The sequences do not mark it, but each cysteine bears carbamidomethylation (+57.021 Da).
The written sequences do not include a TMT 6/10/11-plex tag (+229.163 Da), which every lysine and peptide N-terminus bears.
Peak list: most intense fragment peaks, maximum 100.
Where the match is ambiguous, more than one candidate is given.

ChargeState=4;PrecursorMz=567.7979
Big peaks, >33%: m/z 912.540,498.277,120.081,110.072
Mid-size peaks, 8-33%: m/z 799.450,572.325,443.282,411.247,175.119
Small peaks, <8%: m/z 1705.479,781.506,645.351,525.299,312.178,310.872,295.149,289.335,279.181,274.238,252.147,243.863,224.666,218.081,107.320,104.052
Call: NVELNIHLTMNDFSVHR, 0.99
Formula: C96[13C]4H159N28[15N]O29S; Calculated mass: 2267.1684 Da; Bond coverage: 10 of 16; Protein: Beta-adrenergic receptor kinase 1 (GRK2, P25098); Taxon: Homo sapiens; Precursor neutral mass: 2267.162 Da; Order taken from the database: N1-V2, L4-N5, L8-D12
Fragment matches: 175.119 [y1]; 312.178 [y2]; 411.247 [y3]; 498.277 [y4]; 645.351 [y5]; 443.282 [b2]; 572.325 [b3]; 799.450 [b5]; 912.540 [b6]; 525.299 [b7²⁺]; 295.149 [y2-NH3]; 104.052 [immonium M]; 110.072 [immonium H]; 120.081 [immonium F]

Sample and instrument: Organism(s): Homo sapiens. The sample: material: lysate mix of HEK293, K-562, HepG2 cells and placenta; method: kinobeads pull-down, TMT labelled. The digesting enzyme was trypsin.